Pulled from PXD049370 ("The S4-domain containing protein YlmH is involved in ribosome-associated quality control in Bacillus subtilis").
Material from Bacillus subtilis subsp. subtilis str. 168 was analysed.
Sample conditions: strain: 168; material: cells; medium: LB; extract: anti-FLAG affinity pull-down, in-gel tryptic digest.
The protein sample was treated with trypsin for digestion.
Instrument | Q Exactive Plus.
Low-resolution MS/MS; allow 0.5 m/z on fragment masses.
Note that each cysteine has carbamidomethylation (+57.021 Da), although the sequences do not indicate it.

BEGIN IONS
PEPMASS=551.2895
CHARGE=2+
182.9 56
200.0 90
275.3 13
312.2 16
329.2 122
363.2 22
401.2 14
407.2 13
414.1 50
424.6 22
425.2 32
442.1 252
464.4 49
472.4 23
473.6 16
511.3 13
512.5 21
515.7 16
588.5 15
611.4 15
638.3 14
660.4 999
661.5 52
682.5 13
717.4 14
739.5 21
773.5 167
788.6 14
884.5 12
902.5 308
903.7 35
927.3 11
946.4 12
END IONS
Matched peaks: 200.0 b2, 329.2 b3, 363.2 y3, 425.2 b4-NH3, 442.1 b4, 464.4 y4, 660.4 y6, 661.5 y6 13C, 739.5 b7, 773.5 y7, 902.5 y8, 903.7 y8 13C
Suggested sequence: AQEIPVTGMR (firm, 99%)
Modified residues: none
Elemental formula: C46H80N14O15S
Monoisotopic mass: 1100.5648 Da
Precursor error: -0.3 ppm
Bond coverage: 5 of 9
Source protein: Dihydrolipoyllysine-residue acetyltransferase component of acetoin cleaving system (acoC, O31550)
Residues: 171-180
Organism: Bacillus subtilis